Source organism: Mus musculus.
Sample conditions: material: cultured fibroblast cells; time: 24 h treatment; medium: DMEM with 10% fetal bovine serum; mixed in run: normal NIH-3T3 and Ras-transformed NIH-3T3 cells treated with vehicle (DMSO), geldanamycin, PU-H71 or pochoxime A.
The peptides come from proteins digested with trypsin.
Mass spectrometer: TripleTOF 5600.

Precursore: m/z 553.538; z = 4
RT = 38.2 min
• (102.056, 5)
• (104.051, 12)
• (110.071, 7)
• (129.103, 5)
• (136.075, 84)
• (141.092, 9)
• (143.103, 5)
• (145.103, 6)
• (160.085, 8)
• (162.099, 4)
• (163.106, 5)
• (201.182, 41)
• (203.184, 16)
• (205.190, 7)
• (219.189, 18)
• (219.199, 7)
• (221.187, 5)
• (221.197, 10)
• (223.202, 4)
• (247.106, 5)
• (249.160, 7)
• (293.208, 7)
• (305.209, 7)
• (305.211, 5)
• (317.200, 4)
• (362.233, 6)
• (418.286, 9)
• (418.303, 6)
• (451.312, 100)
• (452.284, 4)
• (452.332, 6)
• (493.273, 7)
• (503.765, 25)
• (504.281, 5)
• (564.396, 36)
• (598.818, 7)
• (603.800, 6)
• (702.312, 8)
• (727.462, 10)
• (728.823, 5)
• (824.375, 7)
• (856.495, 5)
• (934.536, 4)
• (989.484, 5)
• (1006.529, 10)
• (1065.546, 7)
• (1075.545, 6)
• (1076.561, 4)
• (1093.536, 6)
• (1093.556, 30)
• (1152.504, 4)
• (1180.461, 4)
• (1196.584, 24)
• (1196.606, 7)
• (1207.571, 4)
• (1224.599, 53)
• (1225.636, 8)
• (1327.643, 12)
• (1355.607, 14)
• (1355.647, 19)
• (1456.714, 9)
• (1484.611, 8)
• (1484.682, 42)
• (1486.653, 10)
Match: (itraq8)-GMLREDSMMEYLK(itraq8)
Estimated probability: 0.99
PTMs: an iTRAQ 8-plex tag on the N-terminus and an iTRAQ 8-plex tag on K13 | Calculated mass: 2210.1359 Da | Intensity explained: 59% | Measured neutral mass: 2210.123 Da | Order not shown by the fragments: L3-D6
Fragment annotation:
- y1, 451.312
- y2, 564.396
- y3, 727.462
- y4, 856.495
- b1, 362.233
- b2, 493.273
- b6, 1006.529
- b6^2, 503.765
- b7, 1093.556
- b8, 1224.599
- b9, 1355.647
- b10, 1484.682
- b11^2, 824.375
- b7-H2O, 1075.545
- b8-NH3, 1207.571
- b8-H2O^2, 603.800
- a8, 1196.606
- a9, 1327.643
- imm(E), 102.056
- imm(M), 104.051
- imm(Y), 136.075
- intact tag, 305.211